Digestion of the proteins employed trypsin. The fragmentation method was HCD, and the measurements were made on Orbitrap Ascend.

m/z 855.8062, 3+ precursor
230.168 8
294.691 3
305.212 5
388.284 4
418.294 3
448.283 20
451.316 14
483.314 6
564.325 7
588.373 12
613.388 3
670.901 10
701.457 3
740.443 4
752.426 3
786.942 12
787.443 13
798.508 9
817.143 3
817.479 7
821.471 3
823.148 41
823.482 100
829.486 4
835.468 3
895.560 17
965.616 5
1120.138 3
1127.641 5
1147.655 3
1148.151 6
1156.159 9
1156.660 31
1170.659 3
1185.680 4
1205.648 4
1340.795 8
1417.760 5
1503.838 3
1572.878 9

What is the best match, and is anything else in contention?
  (+304.21)-LK(+304.21)DLFDYS(+79.97)PPLHK(+304.21) | 0.99

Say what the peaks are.
451.316,y1 +K(+304.21)
588.373,y2 +H
294.691,y2^2
701.457,y3 +L
798.508,y4 +P
895.560,y5 +P
448.283,y5^2
418.294,b1 +(+304.21)-L
965.616,b3 +K(+304.21)D
483.314,b3^2
613.388,b5^2 +LF
1340.795,b6 +D
670.901,b6^2
752.426,b7^2 +Y
1127.641,y7-98
564.325,y7-98^2
1572.878,b8-98
786.942,b8-98^2
835.468,b9-98^2
823.148,prec-98^3
305.212,cleaved tag
787.443,b8-98^2 iso1
823.482,prec-98^3 iso1

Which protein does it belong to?
Bcl-2-associated transcription factor 1 (BCLAF1, Q9NYF8, Homo sapiens), residues 505 to 517 (not unique: other genes encoding it, 2).

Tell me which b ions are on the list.
b1, b3, b5, b6 and b7.

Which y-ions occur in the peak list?
y1, y2, y3, y4 and y5.